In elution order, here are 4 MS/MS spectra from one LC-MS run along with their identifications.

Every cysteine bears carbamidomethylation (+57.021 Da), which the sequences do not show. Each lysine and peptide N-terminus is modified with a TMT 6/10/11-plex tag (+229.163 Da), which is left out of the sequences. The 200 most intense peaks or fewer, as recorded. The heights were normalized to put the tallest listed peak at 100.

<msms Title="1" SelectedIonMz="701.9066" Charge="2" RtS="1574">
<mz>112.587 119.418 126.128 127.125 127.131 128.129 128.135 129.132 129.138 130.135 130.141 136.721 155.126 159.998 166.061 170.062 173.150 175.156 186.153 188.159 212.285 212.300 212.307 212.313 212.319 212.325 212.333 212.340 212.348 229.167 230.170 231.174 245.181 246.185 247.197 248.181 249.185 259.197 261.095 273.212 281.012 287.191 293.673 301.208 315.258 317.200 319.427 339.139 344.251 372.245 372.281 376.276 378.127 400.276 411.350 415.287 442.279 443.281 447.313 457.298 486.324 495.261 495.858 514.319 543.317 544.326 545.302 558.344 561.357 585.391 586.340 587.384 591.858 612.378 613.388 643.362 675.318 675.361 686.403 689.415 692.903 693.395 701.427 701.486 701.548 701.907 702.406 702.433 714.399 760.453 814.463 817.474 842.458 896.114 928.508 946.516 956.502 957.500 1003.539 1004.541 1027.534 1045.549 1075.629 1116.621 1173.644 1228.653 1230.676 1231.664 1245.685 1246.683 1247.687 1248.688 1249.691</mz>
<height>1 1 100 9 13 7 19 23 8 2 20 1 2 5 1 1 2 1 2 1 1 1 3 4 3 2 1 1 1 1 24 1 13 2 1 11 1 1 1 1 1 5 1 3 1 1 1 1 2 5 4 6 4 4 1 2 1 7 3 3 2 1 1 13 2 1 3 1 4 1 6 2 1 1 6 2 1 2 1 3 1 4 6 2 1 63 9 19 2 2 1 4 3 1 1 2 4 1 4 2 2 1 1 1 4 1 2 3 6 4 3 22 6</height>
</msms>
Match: GLGEGAQNAK [99%]
Elemental formula: C54[13C]8H105N15[15N]2O19
Precursor error: +0.3 ppm
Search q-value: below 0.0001
Neutral mass: 1401.799 Da
Order taken from the database: none
Labelled peaks: reporter 126.13, reporter 127.13, reporter 127.13, reporter 128.13, reporter 128.14, reporter 129.13, reporter 129.14, reporter 130.14, reporter 130.14, tag ion 230.17, tag ion 13C 231.17, a1 259.20, b1 287.19, a2 372.28, y1 376.28, b2 400.28, y2 447.31, b3 457.30, a4 558.34, y3 561.36, b4 586.34, b5 643.36, a6 686.40, y4 689.42, parent-H2O++ 692.90, parent-NH3++ 693.40, parent++ 701.91, parent++ 13C 702.41, b6 714.40, y5 760.45, a7 814.46, y6 817.47, b7 842.46, y7-H2O 928.51, y7 946.52, b8 956.50, b8 13C 957.50, y8 1003.54, y8 13C 1004.54, b9 1027.53, y9 1116.62

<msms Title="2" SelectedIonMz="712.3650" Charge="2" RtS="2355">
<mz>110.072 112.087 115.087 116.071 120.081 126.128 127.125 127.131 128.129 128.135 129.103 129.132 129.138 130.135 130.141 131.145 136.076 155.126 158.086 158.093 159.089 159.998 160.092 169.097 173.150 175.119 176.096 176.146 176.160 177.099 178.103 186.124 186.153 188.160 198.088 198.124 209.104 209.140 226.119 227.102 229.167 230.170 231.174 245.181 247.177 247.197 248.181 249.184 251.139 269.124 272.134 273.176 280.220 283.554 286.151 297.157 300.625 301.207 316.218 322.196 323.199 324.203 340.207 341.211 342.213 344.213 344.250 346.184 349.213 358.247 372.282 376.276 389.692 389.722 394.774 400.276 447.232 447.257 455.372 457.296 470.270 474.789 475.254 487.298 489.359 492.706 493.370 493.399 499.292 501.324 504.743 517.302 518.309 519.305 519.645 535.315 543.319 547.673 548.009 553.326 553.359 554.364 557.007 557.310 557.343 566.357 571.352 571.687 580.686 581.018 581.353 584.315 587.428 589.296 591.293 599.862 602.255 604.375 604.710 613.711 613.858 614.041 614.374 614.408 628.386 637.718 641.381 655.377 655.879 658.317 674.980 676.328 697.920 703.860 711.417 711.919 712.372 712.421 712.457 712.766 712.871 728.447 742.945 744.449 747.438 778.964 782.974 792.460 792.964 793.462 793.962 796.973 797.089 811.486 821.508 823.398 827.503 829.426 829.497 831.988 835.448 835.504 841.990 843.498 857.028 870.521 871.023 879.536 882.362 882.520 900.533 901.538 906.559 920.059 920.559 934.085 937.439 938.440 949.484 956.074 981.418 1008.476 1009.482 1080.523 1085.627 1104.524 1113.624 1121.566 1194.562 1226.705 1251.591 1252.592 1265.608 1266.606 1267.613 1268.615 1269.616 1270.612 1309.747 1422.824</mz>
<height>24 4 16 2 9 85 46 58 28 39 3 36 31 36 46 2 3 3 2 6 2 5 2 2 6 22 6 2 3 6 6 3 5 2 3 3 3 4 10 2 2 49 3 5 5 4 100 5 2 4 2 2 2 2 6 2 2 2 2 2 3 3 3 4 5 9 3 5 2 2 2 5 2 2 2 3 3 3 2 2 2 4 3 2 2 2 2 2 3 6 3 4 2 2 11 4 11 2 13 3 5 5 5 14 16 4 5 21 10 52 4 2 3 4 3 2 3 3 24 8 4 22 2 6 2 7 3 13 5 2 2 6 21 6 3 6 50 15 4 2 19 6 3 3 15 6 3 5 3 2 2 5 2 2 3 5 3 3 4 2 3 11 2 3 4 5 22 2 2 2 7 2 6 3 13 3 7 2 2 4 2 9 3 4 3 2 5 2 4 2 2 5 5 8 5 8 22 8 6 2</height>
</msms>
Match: NMNSFNAIQR [90%]
Elemental formula: C57[13C]4H99N18[15N]O18S
Precursor error: -6.1 ppm
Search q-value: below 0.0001
Neutral mass: 1422.715 Da
Order taken from the database: none
Labelled peaks: R-NH3 immonium 112.09, F immonium 120.08, reporter 126.13, reporter 127.13, reporter 127.13, reporter 128.13, reporter 128.14, reporter 129.13, reporter 129.14, reporter 130.14, reporter 130.14, reporter 131.15, y1-NH3 158.09, y1 175.12, tag ion 230.17, tag ion 13C 231.17, y2-NH3 286.15, a1 316.22, b1 344.21, a2 447.26, y4-NH3 470.27, b2 475.25, y4 487.30, y5-NH3 584.32, b3 589.30, b4-H2O 658.32, b4 676.33, parent-NH3++ 703.86, parent++ 712.37, b5 823.40, y7 835.45, b6 937.44, b6 13C 938.44, y8 949.48, b7 1008.48, b7 13C 1009.48, y9 1080.52, b8-NH3 1104.52, b8 1121.57

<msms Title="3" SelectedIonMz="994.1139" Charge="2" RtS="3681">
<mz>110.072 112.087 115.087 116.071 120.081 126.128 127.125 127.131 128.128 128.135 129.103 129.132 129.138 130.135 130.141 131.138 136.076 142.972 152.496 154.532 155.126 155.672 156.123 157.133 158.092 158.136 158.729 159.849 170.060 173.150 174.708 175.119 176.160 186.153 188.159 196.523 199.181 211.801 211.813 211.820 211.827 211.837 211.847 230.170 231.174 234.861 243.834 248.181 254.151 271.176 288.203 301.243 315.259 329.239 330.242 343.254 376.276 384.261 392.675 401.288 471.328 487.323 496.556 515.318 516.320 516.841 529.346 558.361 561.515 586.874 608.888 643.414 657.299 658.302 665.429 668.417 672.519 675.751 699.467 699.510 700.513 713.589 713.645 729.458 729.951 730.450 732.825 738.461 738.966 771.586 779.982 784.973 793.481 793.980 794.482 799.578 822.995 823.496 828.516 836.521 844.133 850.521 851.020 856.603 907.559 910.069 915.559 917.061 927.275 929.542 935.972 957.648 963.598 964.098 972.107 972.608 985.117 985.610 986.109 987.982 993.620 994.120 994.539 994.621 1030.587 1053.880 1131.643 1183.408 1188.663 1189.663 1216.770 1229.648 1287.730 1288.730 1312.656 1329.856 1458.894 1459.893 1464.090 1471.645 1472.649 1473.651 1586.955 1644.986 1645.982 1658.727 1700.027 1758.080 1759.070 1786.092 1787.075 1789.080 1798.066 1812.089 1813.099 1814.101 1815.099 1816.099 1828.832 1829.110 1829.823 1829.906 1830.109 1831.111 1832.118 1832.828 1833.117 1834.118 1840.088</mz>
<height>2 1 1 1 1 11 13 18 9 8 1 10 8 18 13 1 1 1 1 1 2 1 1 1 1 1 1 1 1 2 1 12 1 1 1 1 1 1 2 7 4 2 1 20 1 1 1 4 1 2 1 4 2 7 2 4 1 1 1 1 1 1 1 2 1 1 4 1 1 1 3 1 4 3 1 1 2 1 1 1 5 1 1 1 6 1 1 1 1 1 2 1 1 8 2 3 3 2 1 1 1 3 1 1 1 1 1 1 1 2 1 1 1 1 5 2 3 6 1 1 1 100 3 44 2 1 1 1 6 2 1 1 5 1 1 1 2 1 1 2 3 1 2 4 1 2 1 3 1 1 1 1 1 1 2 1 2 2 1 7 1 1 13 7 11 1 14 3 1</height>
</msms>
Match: IKVGTTGTLEQILR [99%]
Elemental formula: C83[13C]8H161N21[15N]2O25
Precursor error: -5.6 ppm
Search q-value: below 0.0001
Neutral mass: 1986.213 Da
Order taken from the database: none
Labelled peaks: R-NH3 immonium 112.09, reporter 126.13, reporter 127.13, reporter 127.13, reporter 128.13, reporter 128.14, reporter 129.13, reporter 129.14, reporter 130.14, reporter 130.14, reporter 131.14, y1-NH3 158.09, y1 175.12, tag ion 230.17, tag ion 13C 231.17, y2-NH3 271.18, y2 288.20, a1 315.26, b1 343.25, y3-NH3 384.26, y3 401.29, y4 529.35, b7++ 558.36, b8++ 608.89, b9++ 665.43, a2 672.52, b2 700.51, b10++ 729.95, b10++ 13C 730.45, a3 771.59, b11-H2O++ 784.97, b11++ 793.98, b11++ 13C 794.48, b3 799.58, y13++ 823.00, y13++ 13C 823.50, b12++ 850.52, b12++ 13C 851.02, b4 856.60, y8 929.54, b5 957.65, parent-H2O++ 985.12, parent-NH3++ 985.61, parent-NH3++ 13C 986.11, parent++ 994.12, parent++ 13C 994.62, y9 1030.59, y10 1131.64, y11 1188.66, y11 13C 1189.66, b8 1216.77, y12 1287.73, y12 13C 1288.73, b9 1329.86, b10 1458.89, b10 13C 1459.89, b11 1586.96, y13 1644.99, y13 13C 1645.98, b12 1700.03

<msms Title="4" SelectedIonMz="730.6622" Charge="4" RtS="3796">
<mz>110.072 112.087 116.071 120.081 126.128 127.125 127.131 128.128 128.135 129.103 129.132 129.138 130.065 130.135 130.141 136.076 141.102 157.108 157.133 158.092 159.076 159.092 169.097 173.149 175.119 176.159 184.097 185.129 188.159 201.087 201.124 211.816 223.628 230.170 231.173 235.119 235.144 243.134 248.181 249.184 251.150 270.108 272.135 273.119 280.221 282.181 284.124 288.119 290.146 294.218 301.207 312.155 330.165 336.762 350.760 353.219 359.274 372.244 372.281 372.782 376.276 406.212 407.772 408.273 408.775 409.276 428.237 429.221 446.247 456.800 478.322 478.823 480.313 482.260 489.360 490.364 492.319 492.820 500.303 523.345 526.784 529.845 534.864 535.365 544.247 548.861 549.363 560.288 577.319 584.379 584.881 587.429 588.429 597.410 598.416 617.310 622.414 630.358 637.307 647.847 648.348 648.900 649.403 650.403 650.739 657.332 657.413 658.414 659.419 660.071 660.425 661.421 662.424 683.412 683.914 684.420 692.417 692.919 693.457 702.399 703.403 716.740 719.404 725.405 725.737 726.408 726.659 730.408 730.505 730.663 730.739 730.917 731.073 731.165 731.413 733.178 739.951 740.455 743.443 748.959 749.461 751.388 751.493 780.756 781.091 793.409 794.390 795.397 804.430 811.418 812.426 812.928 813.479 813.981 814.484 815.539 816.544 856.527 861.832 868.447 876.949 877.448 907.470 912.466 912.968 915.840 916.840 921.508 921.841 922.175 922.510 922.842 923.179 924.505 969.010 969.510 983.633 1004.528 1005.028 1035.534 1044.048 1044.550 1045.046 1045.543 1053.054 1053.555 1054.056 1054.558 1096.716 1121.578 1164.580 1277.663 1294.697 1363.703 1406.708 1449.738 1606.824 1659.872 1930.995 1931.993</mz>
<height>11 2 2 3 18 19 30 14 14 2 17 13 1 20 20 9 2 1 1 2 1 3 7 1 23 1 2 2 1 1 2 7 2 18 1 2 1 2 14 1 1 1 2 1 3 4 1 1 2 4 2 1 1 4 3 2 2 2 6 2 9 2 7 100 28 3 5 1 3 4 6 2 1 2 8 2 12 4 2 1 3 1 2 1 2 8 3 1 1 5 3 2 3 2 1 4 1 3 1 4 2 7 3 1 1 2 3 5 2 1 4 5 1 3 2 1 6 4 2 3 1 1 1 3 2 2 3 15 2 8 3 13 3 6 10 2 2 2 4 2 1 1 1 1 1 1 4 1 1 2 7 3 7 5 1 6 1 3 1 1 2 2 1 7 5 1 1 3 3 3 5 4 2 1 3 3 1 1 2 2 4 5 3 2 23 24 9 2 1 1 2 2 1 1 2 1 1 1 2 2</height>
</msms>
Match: KLDPAIAESLELEQIHLDRDR [99%]
Elemental formula: C122[13C]8H217N33[15N]2O40
Precursor error: -1.2 ppm
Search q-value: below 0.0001
Neutral mass: 2918.620 Da
Order taken from the database: L12-E13, H16-D18
Labelled peaks: H immonium 110.07, R-NH3 immonium 112.09, reporter 126.13, reporter 127.13, reporter 127.13, reporter 128.13, reporter 128.14, reporter 129.13, reporter 129.14, reporter 130.14, reporter 130.14, internal PA-CO 141.10, y1-H2O 157.11, internal AI-CO 157.13, y1-NH3 158.09, internal PA 169.10, y1 175.12, internal AI 185.13, internal AE 201.09, internal SL 201.12, y3++ 223.63, tag ion 230.17, tag ion 13C 231.17, internal LE 243.13, internal IH 251.15, internal AES-H2O 270.11, y2-H2O 272.14, y2-NH3 273.12, internal PAI 282.18, internal DPA 284.12, internal AES 288.12, y2 290.15, b1++ 294.22, internal ESL-H2O 312.16, internal ESL 330.17, b2++ 350.76, internal PAIA 353.22, y6++ 406.21, b3++ 408.27, b3++ 13C 408.78, b3++ 13C2 409.28, y3-H2O 428.24, y3-NH3 429.22, y3 446.25, b4++ 456.80, internal PAIAE 482.26, b5++ 492.32, b5++ 13C 492.82, y8++ 526.78, y4-NH3 544.25, b6++ 548.86, b6++ 13C 549.36, b7++ 584.38, b7++ 13C 584.88, b1 587.43, y10++ 647.85, y10++ 13C 648.35, b8++ 648.90, b8++ 13C 649.40, y5-NH3 657.33, b9-H2O++ 683.41, b9-H2O++ 13C 683.91, b9-H2O++ 13C2 684.42, b9++ 692.42, b9++ 13C 692.92, parent++++ 730.66, parent++++ 13C 730.92, parent++++ 13C2 731.17, parent++++ 13C3 731.41, b10-H2O++ 739.95, b10-H2O++ 13C 740.46, b10++ 748.96, b10++ 13C 749.46, y6-H2O 793.41, y6-NH3 794.39, y6-NH3 13C 795.40, y6 811.42, y13++ 812.43, y13++ 13C 812.93, b11++ 813.48, b11++ 13C 813.98, b11++ 13C2 814.48, b3 815.54, b3 13C 816.54, y14++ 876.95, y14++ 13C 877.45, y7-NH3 907.47, y15++ 912.47, y15++ 13C 912.97, b20+++ 915.84, y7 924.51, y16++ 969.01, y16++ 13C 969.51, b5 983.63, y17++ 1004.53, y17++ 13C 1005.03, y8-NH3 1035.53, y18-H2O++ 1044.05, y18-NH3++ 1044.55, y18-NH3++ 13C 1045.05, y18-NH3++ 13C2 1045.54, y18++ 1053.05, y18++ 13C 1053.56, y18++ 13C2 1054.06, y18++ 13C3 1054.56, b6 1096.72, y9-NH3 1164.58, y10-NH3 1277.66, y10 1294.70, y11-NH3 1406.71, y13-NH3 1606.82

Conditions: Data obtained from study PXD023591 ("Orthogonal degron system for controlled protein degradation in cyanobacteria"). The sample analysed here came from Synechococcus elongatus PCC 7942 = FACHB-805. Conditions of this sample: strain: PCC 7942; method: TMT labelling, nanoLC-MS/MS Q Exactive HF-X, HCD DDA; mixed conditions: uninduced, 2 h induced, 4 h induced degron system (3 replicates each). The protease used was trypsin.